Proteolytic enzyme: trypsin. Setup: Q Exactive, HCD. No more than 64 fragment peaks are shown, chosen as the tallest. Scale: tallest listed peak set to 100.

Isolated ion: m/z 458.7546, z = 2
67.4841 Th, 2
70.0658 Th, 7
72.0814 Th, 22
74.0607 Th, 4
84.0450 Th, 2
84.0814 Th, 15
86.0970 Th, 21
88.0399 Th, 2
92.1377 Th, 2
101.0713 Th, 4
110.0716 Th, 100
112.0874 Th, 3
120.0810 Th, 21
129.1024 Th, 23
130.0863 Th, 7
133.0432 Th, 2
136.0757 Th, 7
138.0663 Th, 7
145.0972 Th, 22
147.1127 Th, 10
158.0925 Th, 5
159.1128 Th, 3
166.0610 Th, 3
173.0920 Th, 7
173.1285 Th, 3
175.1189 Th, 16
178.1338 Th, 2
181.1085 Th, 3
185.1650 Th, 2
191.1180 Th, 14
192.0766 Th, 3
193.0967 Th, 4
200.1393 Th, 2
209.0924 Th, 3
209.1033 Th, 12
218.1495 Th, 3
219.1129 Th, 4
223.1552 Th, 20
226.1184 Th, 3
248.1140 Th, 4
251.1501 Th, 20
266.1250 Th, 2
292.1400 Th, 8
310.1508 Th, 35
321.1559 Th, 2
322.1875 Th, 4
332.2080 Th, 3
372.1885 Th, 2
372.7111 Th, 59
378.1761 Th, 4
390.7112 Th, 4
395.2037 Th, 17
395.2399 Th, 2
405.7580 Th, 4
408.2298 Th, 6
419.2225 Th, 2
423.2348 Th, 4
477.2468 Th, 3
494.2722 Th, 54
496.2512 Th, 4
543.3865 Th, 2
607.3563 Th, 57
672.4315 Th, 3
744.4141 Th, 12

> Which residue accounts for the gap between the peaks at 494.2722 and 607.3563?
Difference 113.0841, in line with leucine or isoleucine (L/I) (residue mass 113.0841).

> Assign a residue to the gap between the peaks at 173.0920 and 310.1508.
The spacing comes out at 137.0588. That corresponds to histidine (H), residue mass 137.0589.

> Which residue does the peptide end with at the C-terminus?
R, arginine.

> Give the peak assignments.
y1 +R (175.1189), y3 +GY (395.2037), y4 +V (494.2722), y5 +L (607.3563), y6 +H (744.4141), y6(2+) (372.7111), y7(2+) +A (408.2298), b2 +TA (173.0920), b3 +H (310.1508), b4 +L (423.2348), y1-NH3 (158.0925), y2-NH3 (321.1559), y3-NH3 (378.1761), y4-NH3 (477.2468), b3-H2O (292.1400), a1 (74.0607), a2 (145.0972), a4 (395.2399), int. AH-CO (181.1085), int. AH (209.1033), int. HL-CO (223.1552), int. HL (251.1501), int. AHL (322.1875), immonium V (72.0814), immonium L/I (86.0970), immonium H (110.0716), immonium R-NH3 (112.0874), immonium Y (136.0757)

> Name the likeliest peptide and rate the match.
TAHLVGYR
Estimated confidence: 99%

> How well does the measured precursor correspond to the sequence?
Theory gives m/z 458.7536; the error is then +2.2 ppm.

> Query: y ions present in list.
y1, y3, y4, y5, y6 and y7.

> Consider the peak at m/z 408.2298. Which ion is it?
The identity of the m/z 408.2298 peak is y7(2+): the last 7 residues (AHLVGYR), charge 2+.